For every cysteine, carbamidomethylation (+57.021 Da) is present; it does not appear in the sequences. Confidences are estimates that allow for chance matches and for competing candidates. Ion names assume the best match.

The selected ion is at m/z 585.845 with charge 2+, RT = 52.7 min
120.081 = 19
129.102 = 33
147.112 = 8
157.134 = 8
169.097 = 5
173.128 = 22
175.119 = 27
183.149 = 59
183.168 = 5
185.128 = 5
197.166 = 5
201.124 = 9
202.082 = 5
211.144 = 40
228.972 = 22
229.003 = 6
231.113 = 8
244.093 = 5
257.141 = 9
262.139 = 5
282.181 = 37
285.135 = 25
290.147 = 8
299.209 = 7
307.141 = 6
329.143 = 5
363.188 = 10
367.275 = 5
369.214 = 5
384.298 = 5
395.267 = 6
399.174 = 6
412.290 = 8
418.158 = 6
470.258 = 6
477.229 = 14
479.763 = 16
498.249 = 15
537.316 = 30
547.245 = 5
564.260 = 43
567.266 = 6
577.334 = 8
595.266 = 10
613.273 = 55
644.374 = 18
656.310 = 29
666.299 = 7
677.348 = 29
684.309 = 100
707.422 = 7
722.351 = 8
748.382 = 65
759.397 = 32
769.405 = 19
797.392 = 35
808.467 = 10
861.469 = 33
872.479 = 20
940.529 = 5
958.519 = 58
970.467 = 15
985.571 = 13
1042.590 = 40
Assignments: {"175.119": "y1 +R", "290.147": "y2 +D", "644.374": "y5 +QIL", "759.397": "y6 +D", "872.479": "y7 +I", "985.571": "y8 +L", "1042.590": "y9 +G", "299.209": "b3 +KGL", "412.290": "b4 +I", "169.097": "b2-NH3", "282.181": "b3-NH3", "395.267": "b4-NH3", "384.298": "a4", "577.334": "prec-NH3 2+"}
Best candidate: KGLIDQILDR
Confidence: 0.99
Close rivals: -
Formula: C51H91N15O16; Monoisotopic mass: 1169.6768 Da; Intensity explained: 20%; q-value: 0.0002; Residues the ladder does not order: Q6-L8

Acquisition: Sample details: organism: Metallosphaera javensis and Candidatus Micrarchaeota ARM-1; material: whole cells; treatment: co-culture with symbiont ARM-1. Digest: trypsin. MS2 spectra: HCD, acquired on Orbitrap Exploris 480.